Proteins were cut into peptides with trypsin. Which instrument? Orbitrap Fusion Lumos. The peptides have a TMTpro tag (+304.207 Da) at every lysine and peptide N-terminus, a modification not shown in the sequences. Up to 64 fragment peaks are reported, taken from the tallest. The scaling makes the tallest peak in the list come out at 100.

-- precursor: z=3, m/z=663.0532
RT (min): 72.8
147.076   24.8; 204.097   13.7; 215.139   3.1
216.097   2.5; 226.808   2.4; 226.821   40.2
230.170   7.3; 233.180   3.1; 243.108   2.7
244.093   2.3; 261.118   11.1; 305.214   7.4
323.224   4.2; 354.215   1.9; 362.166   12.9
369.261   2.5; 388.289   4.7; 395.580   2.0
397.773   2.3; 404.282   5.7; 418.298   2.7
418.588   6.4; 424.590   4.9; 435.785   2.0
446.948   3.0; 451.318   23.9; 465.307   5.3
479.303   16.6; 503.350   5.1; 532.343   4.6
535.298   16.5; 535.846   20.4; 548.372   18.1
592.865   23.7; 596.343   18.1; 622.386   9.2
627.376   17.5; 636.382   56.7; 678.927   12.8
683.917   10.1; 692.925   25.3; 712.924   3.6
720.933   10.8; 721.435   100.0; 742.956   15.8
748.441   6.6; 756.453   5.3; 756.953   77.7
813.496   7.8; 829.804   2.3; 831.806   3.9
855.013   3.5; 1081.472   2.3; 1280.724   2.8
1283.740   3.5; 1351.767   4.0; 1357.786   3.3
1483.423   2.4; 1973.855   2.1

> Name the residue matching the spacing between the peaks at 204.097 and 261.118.
For a gap of 57.021, the match is glycine (G), with residue mass 57.021.

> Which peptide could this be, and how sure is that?
KGYINSLGALTGGQ
Estimated probability: 99%
Next best: none

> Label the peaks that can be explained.
147.08 [y1], 204.10 [y2], 215.14 [internal LT], 216.10 [internal TGG], 243.11 [y3-H2O], 244.09 [y3-NH3], 261.12 [y3], 305.21 [intact tag], 362.17 [y4], 369.26 [b1^2], 397.77 [b2^2], 479.30 [b3^2], 535.85 [b4^2], 592.87 [b5^2], 627.38 [b6-H2O^2], 636.38 [b6^2], 683.92 [b7-H2O^2], 692.93 [b7^2], 712.92 [b8-NH3^2], 721.44 [b8^2], 748.44 [b9-NH3^2], 756.95 [b9^2], 813.50 [b10^2], 855.01 [b11-H2O^2]

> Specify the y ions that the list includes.
y1, y2, y3 and y4.

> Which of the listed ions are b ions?
b1, b2, b3, b4, b5, b6, b7, b8, b9 and b10.

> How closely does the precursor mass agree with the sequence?
That is an error of -0.9 ppm, since the calculated m/z is 663.0538.

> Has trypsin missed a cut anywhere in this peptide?
It contains 1, located after K1.